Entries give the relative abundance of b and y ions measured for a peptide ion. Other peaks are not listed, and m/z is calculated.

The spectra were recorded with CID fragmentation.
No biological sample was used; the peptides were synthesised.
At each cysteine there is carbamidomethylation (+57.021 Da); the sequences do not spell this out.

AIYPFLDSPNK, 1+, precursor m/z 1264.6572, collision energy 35
358.208 50 y3
445.241 330 y4
560.267 240 y5
592.313 30 b5
673.352 140 y6
705.397 90 b6
820.420 70 y7
907.456 90 b8
917.473 999 y8
1080.536 559 y9
1118.552 20 b10
1193.620 20 y10

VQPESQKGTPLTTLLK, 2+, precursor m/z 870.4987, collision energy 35
575.376 10 y5
643.888 30 y12^2
669.320 20 b6
684.362 10 b13^2
740.904 20 b14^2
756.935 999 y14^2
785.513 80 y7
797.415 20 b7
820.965 20 y15^2
854.437 20 b8
886.561 20 y8
943.582 140 y9
955.484 40 b9
1071.677 50 y10
1199.736 20 y11
1286.768 40 y12
1512.863 110 y14

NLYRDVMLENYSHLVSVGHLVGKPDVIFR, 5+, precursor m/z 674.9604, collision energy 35
228.134 18 b2
373.713 161 y6^2
381.201 18 b6^2
427.587 143 y11^3
435.271 107 y3
446.721 89 b7^2
466.272 107 y8^2
479.617 18 y13^3
503.263 36 b8^2
508.628 54 y14^3
515.806 214 y9^2
534.340 214 y4
541.651 89 y15^3
545.924 36 b13^3
547.299 36 b4
567.784 54 b9^2
572.348 339 y10^2
579.345 89 y16^3
583.619 36 b14^3
616.642 89 b15^3
624.806 482 b10^2
640.877 161 y11^2
645.652 89 b16^3
649.367 178 y5
654.042 910 y18^3
662.326 54 b5
697.682 36 b18^3
706.337 161 b11^2
708.397 232 y19^3
718.922 54 y13^2
743.369 268 b19^3
746.420 999 y6
749.853 18 b12^2
761.394 268 b6
762.438 410 y14^2
781.063 250 b20^3
789.425 535 y21^3
811.972 214 y15^2
814.086 178 b21^3
818.383 143 b13^2
827.120 696 y22^3
833.093 125 b22^3
868.515 214 y16^2
870.800 392 y23^3
874.515 125 y7
875.792 214 b23^3
892.435 321 b7
903.823 89 y24^3
908.143 54 b24^3
924.459 71 b15^2
931.536 125 y8
937.044 71 y17^2
942.165 36 y25^3
946.485 54 b25^3
967.975 107 b16^2
980.560 71 y18^2
994.199 18 y26^3
1005.519 107 b8
1017.509 36 b17^2
1030.604 71 y9
1046.020 196 b18^2
1062.092 36 y19^2
1114.549 36 b19^2
1134.561 71 b9

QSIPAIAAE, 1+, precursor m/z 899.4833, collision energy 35
497.272 50 b5
571.309 999 y6
610.356 90 b6
681.393 140 b7
684.393 100 y7
752.430 200 b8

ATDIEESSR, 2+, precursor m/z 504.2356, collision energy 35
173.092 178 b2
175.119 155 y1
239.616 22 y4^2
262.151 155 y2
288.119 244 b3
304.138 44 y5^2
349.183 311 y3
360.680 44 y6^2
401.203 355 b4
418.193 155 y7^2
468.717 688 y8^2
478.226 466 y4
530.246 178 b5
607.268 999 y5
659.288 222 b6
720.352 311 y6
746.320 289 b7
833.352 67 b8
835.379 755 y7

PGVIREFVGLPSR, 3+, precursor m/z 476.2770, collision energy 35
155.081 30 b2
175.119 20 y1
180.106 30 y3^2
236.648 20 y4^2
254.150 40 b3
262.151 40 y2
314.692 20 y6^2
326.692 30 b6^2
359.204 370 y3
367.234 20 b4
388.227 20 y7^2
400.227 250 b7^2
449.761 170 b8^2
452.748 230 y8^2
523.335 20 b5
529.309 460 y5
530.799 180 y9^2
534.814 80 b10^2
583.340 20 b11^2
587.341 380 y10^2
628.378 130 y6
636.875 360 y11^2
652.378 20 b6
665.385 999 y12^2
799.446 120 b7
898.515 30 b8
955.536 60 b9
1068.620 10 b10